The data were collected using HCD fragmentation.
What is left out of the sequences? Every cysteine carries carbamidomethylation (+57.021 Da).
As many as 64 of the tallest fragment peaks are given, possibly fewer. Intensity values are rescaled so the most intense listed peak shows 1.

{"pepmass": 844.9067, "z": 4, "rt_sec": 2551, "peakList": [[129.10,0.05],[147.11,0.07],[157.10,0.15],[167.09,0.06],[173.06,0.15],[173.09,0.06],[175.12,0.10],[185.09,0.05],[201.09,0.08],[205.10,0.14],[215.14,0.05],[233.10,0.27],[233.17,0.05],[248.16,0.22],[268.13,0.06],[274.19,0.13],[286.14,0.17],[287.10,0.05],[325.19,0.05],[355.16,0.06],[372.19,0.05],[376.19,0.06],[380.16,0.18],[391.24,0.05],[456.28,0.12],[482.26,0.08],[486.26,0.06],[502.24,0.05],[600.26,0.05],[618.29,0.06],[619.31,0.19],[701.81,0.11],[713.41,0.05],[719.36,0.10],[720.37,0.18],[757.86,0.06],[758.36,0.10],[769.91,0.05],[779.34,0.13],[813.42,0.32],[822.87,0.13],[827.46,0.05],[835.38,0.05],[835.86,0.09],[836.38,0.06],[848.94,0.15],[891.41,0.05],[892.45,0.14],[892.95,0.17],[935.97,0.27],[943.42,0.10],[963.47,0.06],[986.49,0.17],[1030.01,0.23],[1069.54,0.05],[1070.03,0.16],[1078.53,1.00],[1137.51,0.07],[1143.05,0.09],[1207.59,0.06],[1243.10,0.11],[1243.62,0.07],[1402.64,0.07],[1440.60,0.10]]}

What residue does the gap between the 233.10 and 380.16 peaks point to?
Observed difference: 147.06. Matching residue: phenylalanine (F). Residue mass: 147.07.

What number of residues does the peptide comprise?
Residue count: 32.

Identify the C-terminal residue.
The residue is arginine (R).

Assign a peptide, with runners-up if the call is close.
TMFLDGGGIAEEPSTSSASVSTVRPHTEEEVR (confidence 0.99)

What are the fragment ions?
175.12 y1, 274.19 y2, 720.37 y12++, 769.91 y13++, 813.42 y14++, 848.94 y15++, 892.45 y16++, 935.97 y17++, 986.49 y18++, 1030.01 y19++, 1078.53 y20++, 719.36 y20+++, 1143.05 y21++, 1243.10 y23++, 233.10 b2, 380.16 b3, 779.34 b8, 963.47 b10, 1070.03 y20-NH3++, 205.10 a2, 157.10 internal PS-CO, 173.06 internal DG, 173.09 internal AE-CO, 185.09 internal PS, 201.09 internal AE, 286.14 internal LDG, 287.10 internal DGGG, 376.19 internal FLD, 892.95 y16++ 13C

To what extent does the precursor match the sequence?
Taking 844.9045 as the calculated m/z, the error equals +2.6 ppm.

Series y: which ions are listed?
y1, y2, y12, y13, y14, y15, y16, y17, y18, y19, y20, y21 and y23.